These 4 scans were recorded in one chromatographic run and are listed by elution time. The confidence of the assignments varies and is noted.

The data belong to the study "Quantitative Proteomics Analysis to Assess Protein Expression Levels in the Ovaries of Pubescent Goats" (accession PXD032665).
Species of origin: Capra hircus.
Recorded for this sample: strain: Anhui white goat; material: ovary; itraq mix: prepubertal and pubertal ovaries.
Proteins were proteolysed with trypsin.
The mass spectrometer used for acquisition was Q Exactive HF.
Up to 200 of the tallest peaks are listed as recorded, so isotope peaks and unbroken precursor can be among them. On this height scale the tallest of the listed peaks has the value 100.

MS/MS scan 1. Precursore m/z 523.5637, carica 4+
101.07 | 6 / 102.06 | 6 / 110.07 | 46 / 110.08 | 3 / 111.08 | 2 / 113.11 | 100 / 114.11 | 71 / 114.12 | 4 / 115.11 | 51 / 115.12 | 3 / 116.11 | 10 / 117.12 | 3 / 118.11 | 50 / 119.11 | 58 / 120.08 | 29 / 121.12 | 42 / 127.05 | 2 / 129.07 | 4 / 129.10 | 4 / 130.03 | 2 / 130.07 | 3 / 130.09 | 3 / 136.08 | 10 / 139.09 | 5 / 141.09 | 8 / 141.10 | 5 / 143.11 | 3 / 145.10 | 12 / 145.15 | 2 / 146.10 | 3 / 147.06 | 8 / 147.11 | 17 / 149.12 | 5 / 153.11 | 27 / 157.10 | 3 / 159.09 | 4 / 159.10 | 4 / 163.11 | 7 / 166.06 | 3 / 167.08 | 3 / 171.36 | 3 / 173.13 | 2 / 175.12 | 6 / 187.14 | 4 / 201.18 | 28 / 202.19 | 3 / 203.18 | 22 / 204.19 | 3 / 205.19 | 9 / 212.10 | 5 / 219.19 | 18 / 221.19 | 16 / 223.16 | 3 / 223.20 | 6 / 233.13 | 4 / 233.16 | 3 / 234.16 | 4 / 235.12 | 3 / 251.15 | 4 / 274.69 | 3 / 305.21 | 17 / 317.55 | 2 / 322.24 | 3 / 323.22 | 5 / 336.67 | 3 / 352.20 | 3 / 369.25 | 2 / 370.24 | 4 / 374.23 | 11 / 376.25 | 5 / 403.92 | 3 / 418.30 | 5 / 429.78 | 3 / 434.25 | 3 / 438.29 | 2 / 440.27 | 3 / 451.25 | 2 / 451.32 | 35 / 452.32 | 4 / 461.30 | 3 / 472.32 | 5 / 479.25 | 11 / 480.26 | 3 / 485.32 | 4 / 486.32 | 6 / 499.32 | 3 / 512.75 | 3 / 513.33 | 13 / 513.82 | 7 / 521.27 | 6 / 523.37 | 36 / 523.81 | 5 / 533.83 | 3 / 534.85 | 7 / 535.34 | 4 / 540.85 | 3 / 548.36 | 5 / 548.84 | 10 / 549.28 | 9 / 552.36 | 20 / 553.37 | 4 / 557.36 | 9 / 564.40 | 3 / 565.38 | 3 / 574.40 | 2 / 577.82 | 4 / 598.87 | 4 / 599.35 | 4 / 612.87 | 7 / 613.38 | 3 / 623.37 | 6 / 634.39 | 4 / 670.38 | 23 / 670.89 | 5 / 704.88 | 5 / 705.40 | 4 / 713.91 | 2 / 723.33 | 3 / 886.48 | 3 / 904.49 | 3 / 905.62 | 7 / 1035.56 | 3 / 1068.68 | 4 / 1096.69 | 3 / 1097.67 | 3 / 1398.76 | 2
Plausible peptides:
  (itraq8)-LRPPLSGAQDSITK(itraq8) [fairly confident]
Modifications: an iTRAQ 8-plex tag on the N-terminus and an iTRAQ 8-plex tag on K14
Formula: C78[13C]14H159N25[15N]2O27
Explained intensity: 48%
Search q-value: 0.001
Observed mass: 2090.226 Da
Matched peaks: 101.07 immonium Q | 113.11 reporter | 114.11 reporter | 114.12 reporter | 115.11 reporter | 115.12 reporter | 116.11 reporter | 117.12 reporter | 118.11 reporter | 119.11 reporter | 121.12 reporter | 305.21 whole tag | 376.25 b(4)-NH3++ | 418.30 b(1) | 434.25 y(5)++ | 451.32 y(1) | 452.32 y(1) 13C | 513.33 b(7)++ | 513.82 b(7)++ 13C | 535.34 y(2)-NH3 | 548.84 b(8)++ | 552.36 y(2) | 553.37 y(2) 13C | 574.40 b(2) | 612.87 b(9)++ | 670.38 b(10)++ | 704.88 b(11)-H2O++ | 713.91 b(11)++ | 1068.68 a(8) | 1096.69 b(8)

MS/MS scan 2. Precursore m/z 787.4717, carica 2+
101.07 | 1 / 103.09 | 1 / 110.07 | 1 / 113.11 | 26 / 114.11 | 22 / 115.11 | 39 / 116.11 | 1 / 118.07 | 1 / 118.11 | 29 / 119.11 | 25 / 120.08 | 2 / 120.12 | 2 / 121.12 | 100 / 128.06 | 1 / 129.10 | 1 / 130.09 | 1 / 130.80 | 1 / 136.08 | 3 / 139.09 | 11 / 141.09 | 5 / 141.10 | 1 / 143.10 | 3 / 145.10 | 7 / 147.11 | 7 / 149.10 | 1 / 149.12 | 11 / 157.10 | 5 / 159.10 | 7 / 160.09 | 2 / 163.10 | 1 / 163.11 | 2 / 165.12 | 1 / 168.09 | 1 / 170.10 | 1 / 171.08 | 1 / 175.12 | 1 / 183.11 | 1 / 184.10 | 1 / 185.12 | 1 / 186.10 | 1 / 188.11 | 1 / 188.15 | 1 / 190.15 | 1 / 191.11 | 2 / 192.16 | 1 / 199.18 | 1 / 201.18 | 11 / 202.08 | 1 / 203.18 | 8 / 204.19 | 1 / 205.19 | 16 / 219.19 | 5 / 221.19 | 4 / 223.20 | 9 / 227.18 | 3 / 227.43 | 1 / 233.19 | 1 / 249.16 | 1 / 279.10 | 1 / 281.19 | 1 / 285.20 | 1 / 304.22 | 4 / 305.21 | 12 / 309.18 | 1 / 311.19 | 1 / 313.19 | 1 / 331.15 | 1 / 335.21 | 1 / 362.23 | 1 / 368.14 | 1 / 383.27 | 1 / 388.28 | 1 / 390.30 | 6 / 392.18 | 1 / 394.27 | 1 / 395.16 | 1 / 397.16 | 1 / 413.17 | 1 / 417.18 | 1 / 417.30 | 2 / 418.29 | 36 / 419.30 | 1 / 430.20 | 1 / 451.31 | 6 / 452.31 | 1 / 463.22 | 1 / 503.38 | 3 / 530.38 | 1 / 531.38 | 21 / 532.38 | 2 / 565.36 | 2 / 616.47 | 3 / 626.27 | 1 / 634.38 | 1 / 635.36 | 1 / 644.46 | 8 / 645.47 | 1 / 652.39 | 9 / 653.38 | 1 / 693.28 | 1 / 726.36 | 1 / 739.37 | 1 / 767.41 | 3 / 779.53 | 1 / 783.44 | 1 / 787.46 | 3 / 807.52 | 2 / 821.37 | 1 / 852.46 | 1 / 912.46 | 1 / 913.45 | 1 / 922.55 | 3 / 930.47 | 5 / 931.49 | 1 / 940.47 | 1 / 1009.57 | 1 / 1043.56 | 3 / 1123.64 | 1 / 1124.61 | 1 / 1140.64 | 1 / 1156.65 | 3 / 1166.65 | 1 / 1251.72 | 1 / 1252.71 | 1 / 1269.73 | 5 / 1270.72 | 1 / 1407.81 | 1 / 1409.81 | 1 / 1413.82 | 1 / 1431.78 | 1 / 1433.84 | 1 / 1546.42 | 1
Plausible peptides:
  (itraq8)-LFSDIRSK(itraq8) [tentative]
Observed mass: 1572.929 Da
Matched peaks: 113.11 reporter | 114.11 reporter | 115.11 reporter | 116.11 reporter | 118.11 reporter | 119.11 reporter | 120.12 reporter | 121.12 reporter | 305.21 whole tag | 390.30 a(1) | 418.29 b(1) | 419.30 b(1) 13C | 451.31 y(1) | 565.36 b(2) | 634.38 b(3)-H2O | 652.39 b(3) | 767.41 b(4) | 807.52 y(4) | 922.55 y(5) | 1123.64 b(7) | 1156.65 y(7)

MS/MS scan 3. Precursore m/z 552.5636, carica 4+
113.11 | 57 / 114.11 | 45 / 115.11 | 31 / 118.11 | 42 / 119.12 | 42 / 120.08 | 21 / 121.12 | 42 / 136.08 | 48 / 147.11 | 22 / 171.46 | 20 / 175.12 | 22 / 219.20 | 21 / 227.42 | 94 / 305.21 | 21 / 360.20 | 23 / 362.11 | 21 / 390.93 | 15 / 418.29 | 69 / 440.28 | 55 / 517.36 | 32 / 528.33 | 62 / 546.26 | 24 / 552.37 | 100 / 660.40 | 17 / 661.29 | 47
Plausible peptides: unknown
Observed mass: 2206.225 Da

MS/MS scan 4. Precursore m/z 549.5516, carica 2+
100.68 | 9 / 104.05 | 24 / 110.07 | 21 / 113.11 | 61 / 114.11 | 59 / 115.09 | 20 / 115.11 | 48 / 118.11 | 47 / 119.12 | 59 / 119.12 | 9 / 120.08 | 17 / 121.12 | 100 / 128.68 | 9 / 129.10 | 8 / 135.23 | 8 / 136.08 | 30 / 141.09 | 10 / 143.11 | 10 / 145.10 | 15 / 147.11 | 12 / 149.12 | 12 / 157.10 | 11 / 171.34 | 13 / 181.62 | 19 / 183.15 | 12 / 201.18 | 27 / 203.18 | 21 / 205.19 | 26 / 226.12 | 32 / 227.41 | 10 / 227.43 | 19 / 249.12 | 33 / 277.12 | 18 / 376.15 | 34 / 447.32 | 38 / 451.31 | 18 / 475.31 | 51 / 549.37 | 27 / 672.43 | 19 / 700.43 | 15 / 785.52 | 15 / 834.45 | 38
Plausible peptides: none found
Observed mass: 1097.089 Da